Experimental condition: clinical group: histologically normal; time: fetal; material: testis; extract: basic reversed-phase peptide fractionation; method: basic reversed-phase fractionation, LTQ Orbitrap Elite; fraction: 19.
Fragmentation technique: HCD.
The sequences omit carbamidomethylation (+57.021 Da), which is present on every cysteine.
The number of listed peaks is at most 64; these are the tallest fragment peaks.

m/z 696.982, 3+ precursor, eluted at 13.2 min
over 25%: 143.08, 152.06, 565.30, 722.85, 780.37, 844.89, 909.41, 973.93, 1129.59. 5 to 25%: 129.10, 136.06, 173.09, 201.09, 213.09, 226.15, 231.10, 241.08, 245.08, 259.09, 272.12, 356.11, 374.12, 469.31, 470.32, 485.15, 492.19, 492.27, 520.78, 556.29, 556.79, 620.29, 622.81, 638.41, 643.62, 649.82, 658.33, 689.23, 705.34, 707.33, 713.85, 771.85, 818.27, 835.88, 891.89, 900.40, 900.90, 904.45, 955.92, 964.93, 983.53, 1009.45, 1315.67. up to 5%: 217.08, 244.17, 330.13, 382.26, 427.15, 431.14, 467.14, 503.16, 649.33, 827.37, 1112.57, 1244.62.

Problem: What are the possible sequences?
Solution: AAEEEDEADPKRQKTEN[+0.9840]GA
Est. probability: 0.99
Not ruled out: none

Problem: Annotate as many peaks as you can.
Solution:
b2+: 143.08
AE-CO internal: 173.09
AE internal: 201.09
DP internal: 213.09
PK internal: 226.15
TE internal: 231.10
EE-H2O internal: 241.08
y3-NH3+: 245.08
EE internal: 259.09
b3+: 272.12
AEE internal: 330.13
y4-NH3+: 374.12
PKR internal: 382.26
DEAD internal: 431.14
y5+: 492.19
EEED internal: 503.16
y10-H2O++: 556.29
y10-NH3++: 556.79
y10++: 565.30
y6+: 620.29
y11++: 622.81
PKRQK internal: 638.41
y12-H2O++: 649.33
y12-NH3++: 649.82
y12++: 658.33
y13-H2O++: 713.85
y13++: 722.85
y14-NH3++: 771.85
y14++: 780.37
y15-H2O++: 835.88
y15++: 844.89
y16-H2O++: 900.40
y16-NH3++: 900.90
y8+: 904.45
y16++: 909.41
y17-H2O++: 964.93
y17++: 973.93
y18++: 1009.45
y10-NH3+: 1112.57
y10+: 1129.59
y11+: 1244.62
y12+: 1315.67